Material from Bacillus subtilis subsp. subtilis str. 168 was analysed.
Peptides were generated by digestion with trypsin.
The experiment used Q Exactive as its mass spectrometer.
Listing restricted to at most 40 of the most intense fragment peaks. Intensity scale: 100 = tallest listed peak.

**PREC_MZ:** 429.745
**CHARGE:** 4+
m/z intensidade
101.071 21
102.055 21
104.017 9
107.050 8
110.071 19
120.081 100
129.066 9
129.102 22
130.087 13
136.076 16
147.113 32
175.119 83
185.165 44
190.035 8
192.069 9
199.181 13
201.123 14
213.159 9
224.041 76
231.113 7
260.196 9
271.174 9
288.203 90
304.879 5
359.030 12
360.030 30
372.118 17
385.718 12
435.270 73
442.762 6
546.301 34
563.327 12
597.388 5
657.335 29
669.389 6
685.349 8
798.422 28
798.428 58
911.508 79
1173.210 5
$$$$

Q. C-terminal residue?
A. Arginine (R)

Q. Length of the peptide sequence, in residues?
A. 13 residues in total.

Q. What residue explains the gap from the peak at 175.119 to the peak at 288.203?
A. Spacing 113.084 -> leucine or isoleucine (L/I), residue mass 113.084.

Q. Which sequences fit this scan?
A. LVYRHELLEQFLR (prob. 99%)

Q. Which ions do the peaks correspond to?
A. y1 (175.119), y2 (288.203), y3 (435.270), y4 (563.327), b2 (213.159), b5 (669.389), b6 (798.428), b7 (911.508), y2-NH3 (271.174), y4-NH3 (546.301), a2 (185.165), imm. Q (101.071), imm. E (102.055), imm. H (110.071), imm. F (120.081), imm. Y (136.076)